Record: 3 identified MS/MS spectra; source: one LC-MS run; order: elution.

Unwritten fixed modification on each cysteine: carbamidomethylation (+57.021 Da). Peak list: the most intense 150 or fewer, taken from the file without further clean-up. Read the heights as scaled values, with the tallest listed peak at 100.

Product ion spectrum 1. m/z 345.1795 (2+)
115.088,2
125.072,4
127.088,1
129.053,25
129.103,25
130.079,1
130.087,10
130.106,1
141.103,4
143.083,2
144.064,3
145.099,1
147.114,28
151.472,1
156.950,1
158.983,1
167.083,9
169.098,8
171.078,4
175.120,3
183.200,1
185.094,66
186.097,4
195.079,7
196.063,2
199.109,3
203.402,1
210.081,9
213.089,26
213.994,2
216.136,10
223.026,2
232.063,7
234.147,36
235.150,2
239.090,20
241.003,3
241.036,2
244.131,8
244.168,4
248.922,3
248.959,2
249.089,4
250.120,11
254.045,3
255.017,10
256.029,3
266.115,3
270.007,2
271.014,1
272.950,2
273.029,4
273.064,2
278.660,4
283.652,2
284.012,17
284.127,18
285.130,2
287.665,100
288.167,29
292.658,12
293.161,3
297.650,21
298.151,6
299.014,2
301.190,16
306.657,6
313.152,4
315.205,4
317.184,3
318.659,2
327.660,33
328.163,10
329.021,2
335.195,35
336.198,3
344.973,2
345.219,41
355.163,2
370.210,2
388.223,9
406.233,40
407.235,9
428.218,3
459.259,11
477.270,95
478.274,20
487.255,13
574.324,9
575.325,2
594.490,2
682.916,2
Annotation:
- y1 +K, 147.114
- y2 +S, 234.147
- y3 +T, 335.195
- y4 +A, 406.233
- y5 +A, 477.270
- y6 +P, 574.324
- y6++, 287.665
- b2 +DP, 213.089
- b3 +A, 284.127
- b4 +A, 355.163
- y1-H2O, 129.103
- y1-NH3, 130.087
- y2-H2O, 216.136
- y3-H2O, 317.184
- y4-H2O, 388.223
- y5-H2O, 459.259
- y6-H2O++, 278.660
- b2-H2O, 195.079
- b3-H2O, 266.115
- a2, 185.094
- internal-AA-CO, 115.088
- internal-PA-CO, 141.103
- internal-AA, 143.083
- internal-PA, 169.098
- internal-AAT, 244.131
- internal-PAATS, 428.218
- y1-H2O isotope, 130.106
- a2 isotope, 186.097
- y2 isotope, 235.150
- b3 isotope, 285.130
- y6++ isotope, 288.167
- y3 isotope, 336.198
- y4 isotope, 407.235
- y5 isotope, 478.274
- y6 isotope, 575.325
Interpretation: DPAATSK
Assignment confidence: 99%
Lower-ranked matches: n/a
Chemical formula: C28H48N8O12
Source protein: Protein phosphatase Slingshot homolog 1 (SSH1, Q8WYL5)
Protein's organism: Homo sapiens
Observed mass: 688.344 Da

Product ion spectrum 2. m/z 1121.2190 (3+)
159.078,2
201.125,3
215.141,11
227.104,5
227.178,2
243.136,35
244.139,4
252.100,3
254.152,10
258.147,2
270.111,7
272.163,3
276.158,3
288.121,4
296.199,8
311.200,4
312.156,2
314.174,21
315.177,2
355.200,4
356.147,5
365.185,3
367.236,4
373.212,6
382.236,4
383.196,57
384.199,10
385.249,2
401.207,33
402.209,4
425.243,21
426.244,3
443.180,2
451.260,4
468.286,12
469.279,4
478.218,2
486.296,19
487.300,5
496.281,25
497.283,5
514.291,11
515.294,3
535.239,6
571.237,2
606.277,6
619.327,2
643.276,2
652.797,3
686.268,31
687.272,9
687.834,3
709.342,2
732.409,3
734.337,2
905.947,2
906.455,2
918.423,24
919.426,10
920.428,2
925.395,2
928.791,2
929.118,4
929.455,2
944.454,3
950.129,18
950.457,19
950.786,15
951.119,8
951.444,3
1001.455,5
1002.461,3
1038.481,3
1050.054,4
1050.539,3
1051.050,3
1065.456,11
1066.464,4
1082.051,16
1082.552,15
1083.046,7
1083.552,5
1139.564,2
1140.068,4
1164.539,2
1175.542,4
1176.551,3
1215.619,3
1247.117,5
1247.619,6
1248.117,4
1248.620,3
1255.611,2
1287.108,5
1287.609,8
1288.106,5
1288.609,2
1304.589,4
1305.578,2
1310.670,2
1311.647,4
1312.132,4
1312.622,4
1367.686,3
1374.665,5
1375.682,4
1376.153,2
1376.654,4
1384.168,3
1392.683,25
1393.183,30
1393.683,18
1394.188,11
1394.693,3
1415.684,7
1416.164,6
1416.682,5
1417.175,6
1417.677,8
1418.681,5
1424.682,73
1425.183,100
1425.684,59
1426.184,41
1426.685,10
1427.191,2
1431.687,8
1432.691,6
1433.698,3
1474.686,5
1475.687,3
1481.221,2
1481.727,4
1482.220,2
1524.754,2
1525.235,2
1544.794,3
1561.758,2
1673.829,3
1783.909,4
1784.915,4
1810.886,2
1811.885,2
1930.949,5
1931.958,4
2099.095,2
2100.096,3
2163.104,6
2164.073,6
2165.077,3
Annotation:
- y2 +EK, 276.158
- y4 +SD, 478.218
- y5 +G, 535.239
- y6 +A, 606.277
- y7 +Q, 734.337
- y9 +PS, 918.423
- y10 +M[+15.9949], 1065.456
- y11 +V, 1164.539
- y13 +PL, 1374.665
- y13++, 687.834
- y14 +G, 1431.687
- y15 +L, 1544.794
- y16 +E, 1673.829
- y17 +H, 1810.886
- y17++, 905.947
- y21, 2163.104
- y21++, 1082.051
- y22++ +D, 1139.564
- y24++ +SQ, 1247.117
- y25++ +E, 1311.647
- y26++ +E, 1376.153
- y27++ +P, 1424.682
- y28++ +I, 1481.221
- y29++ +S, 1524.754
- b2 +LE, 243.136
- b3 +A, 314.174
- b4 +S, 401.207
- b5 +I, 514.291
- b18, 1930.949
- y2-H2O, 258.147
- y13-CH4SO, 1310.670
- y14-CH4SO, 1367.686
- y21-CH4SO, 2099.095
- y21-CH4SO++, 1050.054
- y27-CH4SO++, 1392.683
- y27-H2O++, 1415.684
- y27-NH3++, 1416.164
- b4-H2O, 383.196
- b5-H2O, 496.281
- a2, 215.141
- a4, 373.212
- a5, 486.296
- internal-AS, 159.078
- internal-SI, 201.125
- internal-PE, 227.104
- internal-ASI-H2O, 254.152
- internal-EAS-H2O, 270.111
- internal-ASI, 272.163
- internal-EAS, 288.121
- internal-PEE, 356.147
- internal-GPLV, 367.236
- internal-PEES, 443.180
- internal-PEESQ, 571.237
- internal-PAALHE, 619.327
- internal-PEESQD, 686.268
- b2 isotope, 244.139
- b3 isotope, 315.177
- b4-H2O isotope, 384.199
- b4 isotope, 402.209
- a5 isotope, 487.300
- b5-H2O isotope, 497.283
- b5 isotope, 515.294
- internal-PEESQD isotope, 687.272
- y17++ isotope, 906.455
- y9 isotope, 919.426
- y9 2nd isotope, 920.428
- y10 isotope, 1066.464
- y21++ isotope, 1082.552
- y21++ 2nd isotope, 1083.046
- y21++ 3rd isotope, 1083.552
- y22++ isotope, 1140.068
- y24++ isotope, 1247.619
- y24++ 2nd isotope, 1248.117
- y24++ 3rd isotope, 1248.620
- y26++ isotope, 1376.654
- y27-CH4SO++ isotope, 1393.183
- y27-CH4SO++ 2nd isotope, 1393.683
- y27-CH4SO++ 3rd isotope, 1394.188
- y27++ isotope, 1425.183
- y27++ 2nd isotope, 1425.684
- y27++ 3rd isotope, 1426.184
- y14 isotope, 1432.691
- y14 2nd isotope, 1433.698
- y28++ isotope, 1481.727
- y28++ 2nd isotope, 1482.220
- y17 isotope, 1811.885
- b18 isotope, 1931.958
- y21-CH4SO isotope, 2100.096
Interpretation: LEASIPEESQDPAALHELGPLVM[+15.9949]PSQAGSDEK
Assignment confidence: 99%
Lower-ranked matches: n/a
Chemical formula: C143H229N37O54S
Source protein: Protein phosphatase Slingshot homolog 1 (SSH1, Q8WYL5)
Protein's organism: Homo sapiens
Observed mass: 3360.635 Da

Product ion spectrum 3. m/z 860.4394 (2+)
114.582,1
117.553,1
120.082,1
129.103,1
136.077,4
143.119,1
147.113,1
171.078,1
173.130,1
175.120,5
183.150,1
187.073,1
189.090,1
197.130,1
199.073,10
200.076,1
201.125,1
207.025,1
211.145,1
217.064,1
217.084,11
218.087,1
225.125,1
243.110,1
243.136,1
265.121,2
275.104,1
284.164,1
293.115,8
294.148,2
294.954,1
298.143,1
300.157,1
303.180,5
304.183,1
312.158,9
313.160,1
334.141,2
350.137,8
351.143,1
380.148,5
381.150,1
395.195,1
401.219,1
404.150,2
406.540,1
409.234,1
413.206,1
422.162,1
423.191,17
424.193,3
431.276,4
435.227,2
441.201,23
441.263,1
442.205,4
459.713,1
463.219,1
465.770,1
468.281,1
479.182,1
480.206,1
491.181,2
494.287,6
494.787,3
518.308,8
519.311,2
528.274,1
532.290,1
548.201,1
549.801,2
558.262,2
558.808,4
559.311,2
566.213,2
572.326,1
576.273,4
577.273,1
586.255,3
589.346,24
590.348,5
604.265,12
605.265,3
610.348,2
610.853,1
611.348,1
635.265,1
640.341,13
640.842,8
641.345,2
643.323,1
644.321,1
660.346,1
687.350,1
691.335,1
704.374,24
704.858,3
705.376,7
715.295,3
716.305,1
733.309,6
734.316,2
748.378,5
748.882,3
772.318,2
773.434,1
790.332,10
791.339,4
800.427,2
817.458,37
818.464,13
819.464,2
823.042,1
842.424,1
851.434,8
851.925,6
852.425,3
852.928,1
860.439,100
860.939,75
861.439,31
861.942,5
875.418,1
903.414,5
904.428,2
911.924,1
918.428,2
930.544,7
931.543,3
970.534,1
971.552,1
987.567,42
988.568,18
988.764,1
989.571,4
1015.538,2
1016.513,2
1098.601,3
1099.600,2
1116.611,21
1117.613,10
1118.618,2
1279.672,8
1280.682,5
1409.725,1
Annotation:
- y1 +R, 175.120
- y2 +Q, 303.180
- y3 +K, 431.276
- y4 +S, 518.308
- y5 +A, 589.346
- y6 +D, 704.374
- y7 +L, 817.458
- y7++, 409.234
- y8 +I, 930.544
- y9 +G, 987.567
- y9++, 494.287
- y10 +E, 1116.611
- y10++, 558.808
- y11 +Y, 1279.672
- y11++, 640.341
- y12++ +E, 704.858
- y13++ +S, 748.378
- b2 +[-17.0265]-QL, 225.125
- b3 +S, 312.158
- b4 +E, 441.201
- b5 +Y, 604.265
- b6 +E, 733.309
- b7 +G, 790.332
- b8 +I, 903.414
- y6-NH3, 687.350
- y7-NH3, 800.427
- y9-NH3, 970.534
- y10-H2O, 1098.601
- y10-H2O++, 549.801
- b3-H2O, 294.148
- b4-H2O, 423.191
- b5-H2O, 586.255
- b6-H2O, 715.295
- b7-H2O, 772.318
- a2, 197.130
- a3, 284.164
- a4, 413.206
- a5, 576.273
- a8, 875.418
- p-H2O++, 851.434
- p-NH3++, 851.925
- p++, 860.439
- internal-LS-CO, 173.130
- internal-EG, 187.073
- internal-SE-CO, 189.090
- internal-SE-H2O, 199.073
- internal-LS, 201.125
- internal-SE, 217.084
- internal-EY-CO, 265.121
- internal-EY-H2O, 275.104
- internal-EY, 293.115
- internal-EGI, 300.157
- internal-YEG, 350.137
- internal-SEY, 380.148
- internal-YEGI, 463.219
- internal-EYEG, 479.182
- Imm-Y, 136.077
- internal-SE-H2O isotope, 200.076
- internal-SE isotope, 218.087
- y2 isotope, 304.183
- b3 isotope, 313.160
- internal-YEG isotope, 351.143
- internal-SEY isotope, 381.150
- b4-H2O isotope, 424.193
- b4 isotope, 442.205
- y9++ isotope, 494.787
- y4 isotope, 519.311
- y10++ isotope, 559.311
- a5 isotope, 577.273
- y5 isotope, 590.348
- b5 isotope, 605.265
- y11++ isotope, 640.842
- y11++ 2nd isotope, 641.345
- y6 isotope, 705.376
- b6-H2O isotope, 716.305
- b6 isotope, 734.316
- y13++ isotope, 748.882
- b7 isotope, 791.339
- y7 isotope, 818.464
- y7 2nd isotope, 819.464
- p-NH3++ isotope, 852.425
- p-NH3++ 2nd isotope, 852.928
- p++ isotope, 860.939
- p++ 2nd isotope, 861.439
- p++ 3rd isotope, 861.942
- y8 isotope, 931.543
- y9 isotope, 988.568
- y9 2nd isotope, 989.571
- y10-H2O isotope, 1099.600
- y10 isotope, 1117.613
- y10 2nd isotope, 1118.618
- y11 isotope, 1280.682
Interpretation: [-17.0265]-QLSEYEGILDASKQR
Assignment confidence: 99%
Lower-ranked matches: n/a
Chemical formula: C74H118N20O27
Source protein: Protein phosphatase Slingshot homolog 1 (SSH1, Q8WYL5)
Protein's organism: Homo sapiens
Observed mass: 1718.864 Da

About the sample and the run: organism=Homo sapiens. Digested with trypsin. Fragmentation: HCD.